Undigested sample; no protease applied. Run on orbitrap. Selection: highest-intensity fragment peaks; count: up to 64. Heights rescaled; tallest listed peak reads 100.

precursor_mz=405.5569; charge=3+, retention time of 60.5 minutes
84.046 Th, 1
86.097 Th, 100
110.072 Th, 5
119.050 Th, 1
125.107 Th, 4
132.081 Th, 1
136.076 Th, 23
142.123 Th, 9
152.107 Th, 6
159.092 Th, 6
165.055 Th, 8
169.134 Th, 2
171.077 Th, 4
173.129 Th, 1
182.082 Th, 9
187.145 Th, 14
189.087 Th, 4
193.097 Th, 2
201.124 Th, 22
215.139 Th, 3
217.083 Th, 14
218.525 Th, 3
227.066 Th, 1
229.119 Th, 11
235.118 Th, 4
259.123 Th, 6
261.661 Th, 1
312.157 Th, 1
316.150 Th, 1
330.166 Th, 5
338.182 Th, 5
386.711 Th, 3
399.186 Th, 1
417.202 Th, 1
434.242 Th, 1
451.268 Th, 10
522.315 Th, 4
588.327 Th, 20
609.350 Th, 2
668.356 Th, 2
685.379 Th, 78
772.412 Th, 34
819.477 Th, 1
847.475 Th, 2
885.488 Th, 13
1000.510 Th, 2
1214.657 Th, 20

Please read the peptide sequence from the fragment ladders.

The 3+ precursor ion, m/z 405.5569, has neutral mass 1213.649 Da.

y ions: C-terminus first, starting mass water plus a proton (19.018):
y1 182.082: +163.064 = Y
y2 338.182: +156.100 = R
y3 451.268: +113.086 = L/I
y4 588.327: +137.059 = H
y5 685.379: +97.052 = P
y6 772.412: +87.033 = S
y7 885.488: +113.076 = L/I
From the last y ion to the intact peptide (MH+): 329.17 = a gap, not read here

b ladder, starting at 1.007 for a proton, read from the N-terminus:
b2 215.139: +214.132 = possibly L/I + T
b3 330.166: +115.027 = D

Reading, N- to C-terminus: <214.132>DLSPHLRY (unresolved stretches are given as masses). Each L may be isoleucine.

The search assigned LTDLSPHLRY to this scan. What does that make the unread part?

LT weighs 214.132, for the gap of 214.132.
Total: 1213.646 Da calculated, 1213.649 Da from the precursor.

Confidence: 99%
Peak labels: y(1) (182.082), y(2) (338.182), y(3) (451.268), y(4) (588.327), y(5) (685.379), y(6) (772.412), y(6)++ (386.711), y(7) (885.488), b(2) (215.139), b(3) (330.166), y(3)-NH3 (434.242), y(5)-NH3 (668.356), b(3)-H2O (312.157), a(2) (187.145), prec (1214.657), internal LS-CO (173.129), internal TD-CO (189.087), internal LS (201.124), internal TD (217.083), internal DL (229.119), internal PH (235.118), internal DLS (316.150), internal TDLS (417.202), immonium L/I (86.097), immonium H (110.072), immonium Y (136.076)